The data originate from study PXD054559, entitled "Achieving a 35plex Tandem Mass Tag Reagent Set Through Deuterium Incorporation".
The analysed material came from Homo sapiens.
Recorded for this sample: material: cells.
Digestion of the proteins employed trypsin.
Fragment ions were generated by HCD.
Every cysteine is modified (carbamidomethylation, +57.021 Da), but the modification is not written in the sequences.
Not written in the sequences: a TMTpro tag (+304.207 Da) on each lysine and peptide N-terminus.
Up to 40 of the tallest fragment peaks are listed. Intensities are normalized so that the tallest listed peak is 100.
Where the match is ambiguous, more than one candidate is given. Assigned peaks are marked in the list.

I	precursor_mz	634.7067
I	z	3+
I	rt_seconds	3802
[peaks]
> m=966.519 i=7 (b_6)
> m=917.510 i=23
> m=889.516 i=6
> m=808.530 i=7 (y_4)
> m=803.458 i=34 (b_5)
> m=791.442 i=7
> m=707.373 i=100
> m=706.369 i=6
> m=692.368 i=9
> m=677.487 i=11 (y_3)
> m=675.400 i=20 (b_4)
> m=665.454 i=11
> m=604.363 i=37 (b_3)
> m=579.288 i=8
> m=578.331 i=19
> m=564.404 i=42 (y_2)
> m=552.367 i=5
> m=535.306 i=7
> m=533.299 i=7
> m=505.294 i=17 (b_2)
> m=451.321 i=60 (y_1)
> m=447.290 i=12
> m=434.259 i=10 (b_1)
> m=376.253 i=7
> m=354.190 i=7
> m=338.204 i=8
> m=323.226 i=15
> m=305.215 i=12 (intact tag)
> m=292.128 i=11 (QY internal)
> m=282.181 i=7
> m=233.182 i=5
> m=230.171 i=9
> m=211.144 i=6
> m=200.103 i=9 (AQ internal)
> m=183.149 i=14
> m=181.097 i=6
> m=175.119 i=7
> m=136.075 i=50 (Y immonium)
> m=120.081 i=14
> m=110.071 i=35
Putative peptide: EAVAQYQMIIK
P(correct): 0.99
PTMs: only the fixed ones; Elemental formula: C74[13C]14H146N16[15N]4O23S; Precursor error: +2.2 ppm; Bond coverage: 10 of 10; Precursor neutral mass: 1901.098 Da